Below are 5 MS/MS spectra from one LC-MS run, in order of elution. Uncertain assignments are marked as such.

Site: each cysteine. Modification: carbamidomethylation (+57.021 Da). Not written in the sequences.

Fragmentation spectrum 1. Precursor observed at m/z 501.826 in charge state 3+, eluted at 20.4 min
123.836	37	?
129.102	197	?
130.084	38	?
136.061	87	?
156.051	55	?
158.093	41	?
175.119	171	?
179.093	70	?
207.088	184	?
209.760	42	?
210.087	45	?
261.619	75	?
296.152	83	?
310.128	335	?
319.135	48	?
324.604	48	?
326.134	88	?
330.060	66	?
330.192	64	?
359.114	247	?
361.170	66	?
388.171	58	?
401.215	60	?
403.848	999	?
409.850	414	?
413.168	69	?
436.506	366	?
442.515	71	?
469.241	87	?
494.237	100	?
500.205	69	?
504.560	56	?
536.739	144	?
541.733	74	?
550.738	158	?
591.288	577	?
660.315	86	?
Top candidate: no reliable match

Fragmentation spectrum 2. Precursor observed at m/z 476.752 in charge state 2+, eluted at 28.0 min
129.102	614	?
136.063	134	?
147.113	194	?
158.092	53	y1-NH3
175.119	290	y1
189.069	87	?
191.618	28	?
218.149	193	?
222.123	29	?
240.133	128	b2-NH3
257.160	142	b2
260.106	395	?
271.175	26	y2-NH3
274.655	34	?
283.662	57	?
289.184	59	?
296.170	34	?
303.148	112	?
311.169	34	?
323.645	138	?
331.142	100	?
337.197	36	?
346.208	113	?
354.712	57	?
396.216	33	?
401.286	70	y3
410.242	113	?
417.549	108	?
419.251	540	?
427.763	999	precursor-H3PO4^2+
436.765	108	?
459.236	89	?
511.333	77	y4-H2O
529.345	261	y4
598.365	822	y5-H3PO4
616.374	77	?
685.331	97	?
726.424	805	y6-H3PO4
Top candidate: KQS(+79.97)QLLR (good)
Chemical formula: C37H70N13O14P; Stretches of unproven order: K1-Q2

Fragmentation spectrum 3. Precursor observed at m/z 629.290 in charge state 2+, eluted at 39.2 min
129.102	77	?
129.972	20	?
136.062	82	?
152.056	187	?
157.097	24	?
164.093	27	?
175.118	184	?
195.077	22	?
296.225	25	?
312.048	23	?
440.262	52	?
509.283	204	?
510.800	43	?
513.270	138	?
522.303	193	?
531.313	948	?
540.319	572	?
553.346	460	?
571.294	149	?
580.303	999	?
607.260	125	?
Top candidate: no reliable match

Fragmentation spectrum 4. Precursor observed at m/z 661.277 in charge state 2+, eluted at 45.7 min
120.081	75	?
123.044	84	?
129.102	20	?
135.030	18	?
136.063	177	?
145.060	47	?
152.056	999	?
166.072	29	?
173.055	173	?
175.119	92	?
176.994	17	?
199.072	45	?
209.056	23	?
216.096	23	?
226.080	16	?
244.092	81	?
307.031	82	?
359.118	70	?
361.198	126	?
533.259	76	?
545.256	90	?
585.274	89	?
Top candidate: unknown

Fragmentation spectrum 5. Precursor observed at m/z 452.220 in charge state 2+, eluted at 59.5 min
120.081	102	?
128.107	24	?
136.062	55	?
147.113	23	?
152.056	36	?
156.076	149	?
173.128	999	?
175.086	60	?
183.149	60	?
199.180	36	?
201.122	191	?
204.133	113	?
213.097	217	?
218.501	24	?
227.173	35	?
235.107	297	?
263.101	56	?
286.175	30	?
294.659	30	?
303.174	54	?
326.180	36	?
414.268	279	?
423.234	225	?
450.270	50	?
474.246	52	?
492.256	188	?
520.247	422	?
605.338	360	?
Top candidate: unidentified

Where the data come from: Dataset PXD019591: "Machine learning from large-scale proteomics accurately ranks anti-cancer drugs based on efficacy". The sample is from Homo sapiens. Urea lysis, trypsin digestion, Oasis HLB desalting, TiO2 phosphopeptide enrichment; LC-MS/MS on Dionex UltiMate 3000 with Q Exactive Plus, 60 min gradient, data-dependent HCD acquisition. Conditions of this sample: material: cancer cell line. Protease: trypsin. The spectra were recorded on Q Exactive Plus.